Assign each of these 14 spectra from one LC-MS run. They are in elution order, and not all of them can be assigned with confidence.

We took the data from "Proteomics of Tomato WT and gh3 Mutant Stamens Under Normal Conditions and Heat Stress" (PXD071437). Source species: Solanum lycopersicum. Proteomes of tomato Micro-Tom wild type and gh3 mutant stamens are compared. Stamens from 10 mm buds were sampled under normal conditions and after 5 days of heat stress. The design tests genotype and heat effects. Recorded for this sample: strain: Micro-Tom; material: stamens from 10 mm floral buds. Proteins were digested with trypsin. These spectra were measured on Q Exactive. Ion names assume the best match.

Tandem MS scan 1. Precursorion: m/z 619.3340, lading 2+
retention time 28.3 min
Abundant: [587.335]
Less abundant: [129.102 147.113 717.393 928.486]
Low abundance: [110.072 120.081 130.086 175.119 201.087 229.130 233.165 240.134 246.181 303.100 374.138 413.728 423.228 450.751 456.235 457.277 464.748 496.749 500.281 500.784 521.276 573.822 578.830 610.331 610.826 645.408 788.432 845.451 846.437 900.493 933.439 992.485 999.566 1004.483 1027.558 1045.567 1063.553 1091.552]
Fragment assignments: nothing assigned
Interpretation: no peptide assigned

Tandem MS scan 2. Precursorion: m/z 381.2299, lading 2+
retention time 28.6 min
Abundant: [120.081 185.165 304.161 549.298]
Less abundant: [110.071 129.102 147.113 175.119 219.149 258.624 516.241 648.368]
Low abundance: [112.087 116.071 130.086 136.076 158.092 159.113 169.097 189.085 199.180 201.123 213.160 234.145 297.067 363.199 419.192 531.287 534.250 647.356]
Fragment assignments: y1 = 175.119 | y3 = 363.199 | y5 = 549.298 | y6 = 648.368 | b2 = 213.160 | y1-NH3 = 158.092 | y5-H2O = 531.287 | a2 = 185.165 | immonium R-NH3 = 112.087
Interpretation: IVSVTSR, probability 0.70

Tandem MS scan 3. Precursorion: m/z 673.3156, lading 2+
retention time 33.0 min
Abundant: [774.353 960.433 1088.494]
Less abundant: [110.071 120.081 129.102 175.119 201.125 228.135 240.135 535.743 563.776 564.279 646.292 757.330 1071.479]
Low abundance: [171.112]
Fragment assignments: y1 = 175.119 | y5 = 646.292 | y6 = 774.353 | y7 = 960.433 | y8 = 1088.494 | y6-NH3 = 757.330 | y8-H2O++ = 535.743 | b3-H2O = 240.135 | internal VQ = 228.135
Interpretation: ASVQWQQNNDR, probability 0.99

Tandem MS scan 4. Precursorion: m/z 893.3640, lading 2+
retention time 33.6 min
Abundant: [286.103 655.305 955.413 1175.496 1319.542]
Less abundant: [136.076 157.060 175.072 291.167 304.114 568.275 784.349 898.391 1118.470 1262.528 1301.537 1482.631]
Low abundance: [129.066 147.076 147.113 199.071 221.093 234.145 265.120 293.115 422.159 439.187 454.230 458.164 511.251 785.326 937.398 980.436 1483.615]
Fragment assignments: nothing assigned
Interpretation: unknown

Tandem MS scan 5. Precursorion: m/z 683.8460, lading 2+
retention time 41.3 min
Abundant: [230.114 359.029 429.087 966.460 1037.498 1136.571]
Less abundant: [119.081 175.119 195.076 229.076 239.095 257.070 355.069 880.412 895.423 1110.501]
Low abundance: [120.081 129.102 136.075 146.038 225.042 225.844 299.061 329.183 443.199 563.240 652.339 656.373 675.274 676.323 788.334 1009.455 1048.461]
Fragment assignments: nothing assigned
Interpretation: not identified

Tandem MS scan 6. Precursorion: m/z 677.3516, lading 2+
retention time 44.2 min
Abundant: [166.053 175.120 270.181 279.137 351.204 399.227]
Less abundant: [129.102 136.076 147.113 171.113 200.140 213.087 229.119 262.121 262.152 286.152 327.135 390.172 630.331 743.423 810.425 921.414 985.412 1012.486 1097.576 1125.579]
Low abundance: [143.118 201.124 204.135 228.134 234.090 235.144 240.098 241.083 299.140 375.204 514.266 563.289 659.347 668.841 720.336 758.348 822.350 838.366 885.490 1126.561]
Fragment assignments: nothing assigned
Interpretation: no peptide assigned

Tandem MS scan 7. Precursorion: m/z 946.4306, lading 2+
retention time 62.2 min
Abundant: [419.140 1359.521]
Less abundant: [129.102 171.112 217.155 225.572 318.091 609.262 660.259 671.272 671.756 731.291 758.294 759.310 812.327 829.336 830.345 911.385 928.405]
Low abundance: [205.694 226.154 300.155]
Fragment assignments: nothing assigned
Interpretation: no reliable match

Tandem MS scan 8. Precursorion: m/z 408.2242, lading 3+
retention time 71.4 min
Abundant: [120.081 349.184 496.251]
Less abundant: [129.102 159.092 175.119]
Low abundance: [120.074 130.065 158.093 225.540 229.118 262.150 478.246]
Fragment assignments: y1 = 175.119 | y2 = 262.150 | y3 = 349.184 | y4 = 496.251 | y1-NH3 = 158.093 | y4-H2O = 478.246 | internal ID = 229.118 | immonium F = 120.081 | immonium W = 159.092
Interpretation: LKIDAWFSSR, probability 0.85

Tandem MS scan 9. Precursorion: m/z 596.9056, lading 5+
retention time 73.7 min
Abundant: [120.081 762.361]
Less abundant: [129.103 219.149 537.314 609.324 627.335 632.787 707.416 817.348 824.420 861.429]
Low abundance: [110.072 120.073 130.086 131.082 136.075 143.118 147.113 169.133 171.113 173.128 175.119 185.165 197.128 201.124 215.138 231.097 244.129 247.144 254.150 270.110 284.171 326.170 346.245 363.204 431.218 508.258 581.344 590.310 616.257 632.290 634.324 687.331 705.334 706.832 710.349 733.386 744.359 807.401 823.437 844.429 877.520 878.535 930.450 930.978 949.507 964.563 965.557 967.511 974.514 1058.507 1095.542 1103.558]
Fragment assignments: nothing assigned
Interpretation: no reliable match

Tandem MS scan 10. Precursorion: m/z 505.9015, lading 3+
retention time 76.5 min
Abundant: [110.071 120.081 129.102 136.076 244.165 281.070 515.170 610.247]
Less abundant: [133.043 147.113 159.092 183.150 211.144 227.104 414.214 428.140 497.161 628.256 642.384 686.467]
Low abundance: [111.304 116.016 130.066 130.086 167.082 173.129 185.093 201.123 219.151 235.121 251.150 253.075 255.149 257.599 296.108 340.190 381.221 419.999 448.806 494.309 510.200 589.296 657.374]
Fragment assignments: nothing assigned
Interpretation: no confident match

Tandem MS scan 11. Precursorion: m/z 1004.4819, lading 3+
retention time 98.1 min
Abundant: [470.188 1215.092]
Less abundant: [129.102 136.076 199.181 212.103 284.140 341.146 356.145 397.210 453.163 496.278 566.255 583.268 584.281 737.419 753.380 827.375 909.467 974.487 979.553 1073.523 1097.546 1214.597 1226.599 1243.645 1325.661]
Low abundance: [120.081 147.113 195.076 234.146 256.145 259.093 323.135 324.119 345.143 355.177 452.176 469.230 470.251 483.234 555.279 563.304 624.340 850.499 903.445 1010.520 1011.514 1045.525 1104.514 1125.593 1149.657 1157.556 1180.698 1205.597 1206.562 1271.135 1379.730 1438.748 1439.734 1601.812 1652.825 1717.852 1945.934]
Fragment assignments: nothing assigned
Interpretation: unassigned

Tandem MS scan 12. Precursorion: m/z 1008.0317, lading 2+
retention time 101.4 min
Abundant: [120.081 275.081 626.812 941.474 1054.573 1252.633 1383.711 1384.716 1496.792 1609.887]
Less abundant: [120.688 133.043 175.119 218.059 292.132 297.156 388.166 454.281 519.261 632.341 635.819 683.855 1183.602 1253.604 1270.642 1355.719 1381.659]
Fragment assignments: nothing assigned
Interpretation: not identified

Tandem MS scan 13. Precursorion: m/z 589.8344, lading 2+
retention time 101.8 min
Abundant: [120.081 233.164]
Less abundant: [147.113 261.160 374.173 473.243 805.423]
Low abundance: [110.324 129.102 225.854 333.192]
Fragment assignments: y1 = 147.113 | y2 = 333.192 | y6 = 805.423 | b2 = 261.160 | y1-H2O = 129.102 | a2 = 233.164 | internal PEF = 374.173 | internal PEFV = 473.243 | immonium F = 120.081
Interpretation: FIIPEFVWK, probability 0.90

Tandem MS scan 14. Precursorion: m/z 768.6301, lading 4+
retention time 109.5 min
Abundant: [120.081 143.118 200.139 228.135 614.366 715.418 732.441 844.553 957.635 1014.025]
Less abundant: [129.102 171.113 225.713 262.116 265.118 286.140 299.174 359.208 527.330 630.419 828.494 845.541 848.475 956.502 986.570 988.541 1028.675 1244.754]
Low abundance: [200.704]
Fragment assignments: nothing assigned
Interpretation: none found
Seems to contain ions of: EYSEALTLLSGLIK, charge 2, m/z 768.93; its peaks: y6 = 630.419 | y8 = 844.553 | y9 = 957.635 | y10 = 1028.675 | y12 = 1244.754